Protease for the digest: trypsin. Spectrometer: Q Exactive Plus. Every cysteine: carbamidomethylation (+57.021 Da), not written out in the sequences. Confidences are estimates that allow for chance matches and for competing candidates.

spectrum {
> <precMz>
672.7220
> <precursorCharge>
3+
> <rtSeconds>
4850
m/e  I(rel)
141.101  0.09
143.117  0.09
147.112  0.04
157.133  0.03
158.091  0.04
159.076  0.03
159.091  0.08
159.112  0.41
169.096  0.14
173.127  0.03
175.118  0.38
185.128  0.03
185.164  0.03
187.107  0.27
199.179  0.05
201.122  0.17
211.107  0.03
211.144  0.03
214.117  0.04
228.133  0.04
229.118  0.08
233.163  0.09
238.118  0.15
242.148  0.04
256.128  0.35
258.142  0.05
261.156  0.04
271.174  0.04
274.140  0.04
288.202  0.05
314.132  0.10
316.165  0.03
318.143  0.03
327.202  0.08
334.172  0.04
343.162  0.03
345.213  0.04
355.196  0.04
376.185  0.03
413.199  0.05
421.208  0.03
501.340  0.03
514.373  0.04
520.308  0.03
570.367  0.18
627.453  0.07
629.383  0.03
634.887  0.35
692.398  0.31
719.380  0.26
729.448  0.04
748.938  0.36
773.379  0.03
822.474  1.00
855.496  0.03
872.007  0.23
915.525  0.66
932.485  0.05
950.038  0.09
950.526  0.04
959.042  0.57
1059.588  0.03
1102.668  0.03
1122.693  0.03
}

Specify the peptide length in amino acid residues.
The peptide has 17 residues.

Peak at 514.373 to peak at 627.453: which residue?
Measured gap 113.080 versus residue mass 113.084: a match to leucine or isoleucine (L/I).

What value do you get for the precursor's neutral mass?
2015.144 Da. Working: subtract the proton mass 1.00728 from the m/z, then multiply by 3.

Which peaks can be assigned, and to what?
175.118 [y1 +R] | 288.202 [y2 +L] | 514.373 [y4 +LI] | 627.453 [y5 +I] | 570.367 [y9²⁺] | 634.887 [y10²⁺ +E] | 692.398 [y11²⁺ +D] | 748.938 [y12²⁺ +L] | 822.474 [y13²⁺ +F] | 872.007 [y14²⁺ +V] | 915.525 [y15²⁺ +S] | 959.042 [y16²⁺ +S] | 187.107 [b2 +VS] | 274.140 [b3 +S] | 158.091 [y1-NH3] | 271.174 [y2-NH3] | 1122.693 [y9-NH3] | 950.038 [y16-H2O²⁺] | 950.526 [y16-NH3²⁺] | 169.096 [b2-H2O] | 256.128 [b3-H2O] | 355.196 [b4-H2O] | 159.112 [a2] | 201.122 [int. LD-CO] | 229.118 [int. LD] | 316.165 [int. SVF-H2O] | 334.172 [int. SVF] | 376.185 [int. FLD] | 421.208 [int. SSVF]

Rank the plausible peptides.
{"VSSVFLDELRNEILILR": "99%"}

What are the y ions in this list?
y1, y2, y4, y5, y9, y10, y11, y12, y13, y14, y15 and y16.

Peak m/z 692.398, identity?
For m/z 692.398, the assignment is y11²⁺: the last 11 residues (DELRNEILILR), charge 2+.

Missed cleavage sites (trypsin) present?
The missed-cleavage count is 1, with no cut after R10.